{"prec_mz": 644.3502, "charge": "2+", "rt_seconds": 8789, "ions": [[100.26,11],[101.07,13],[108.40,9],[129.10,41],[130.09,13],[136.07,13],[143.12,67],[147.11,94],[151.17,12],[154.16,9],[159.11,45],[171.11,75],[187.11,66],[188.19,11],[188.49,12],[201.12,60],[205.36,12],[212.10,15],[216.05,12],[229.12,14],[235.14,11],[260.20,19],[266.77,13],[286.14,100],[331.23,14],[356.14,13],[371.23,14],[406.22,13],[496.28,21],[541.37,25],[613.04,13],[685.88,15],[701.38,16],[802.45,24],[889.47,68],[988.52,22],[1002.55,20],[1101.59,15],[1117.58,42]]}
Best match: GLDLSTC(+57.02)PIALK (99%)
Formula: C56H98N14O18S
Mass error: -3.6 ppm
Explained intensity: 62%
Source protein: Telomerase protein component 1 (TEP1, Q99973)
Organism: Homo sapiens
Observed mass: 1286.686 Da
Residues the ladder does not order: G1-L2, T6-C7, P8-I9
Explained peaks: 129.10 is y1-H2O, 130.09 is y1-NH3, 143.12 is a2, 147.11 is y1, 171.11 is b2, 201.12 is int(LS), 229.12 is int(LD), 260.20 is y2, 286.14 is b3, 331.23 is y3, 541.37 is y5, 802.45 is y7, 889.47 is y8, 1002.55 is y9, 1117.58 is y10

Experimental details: Sample species: Homo sapiens. Conditions of this sample: material: colorectal tissue, microdissected cells (FFPE); clinical group: normal mucosa. Digestion: trypsin. Fragmented using HCD.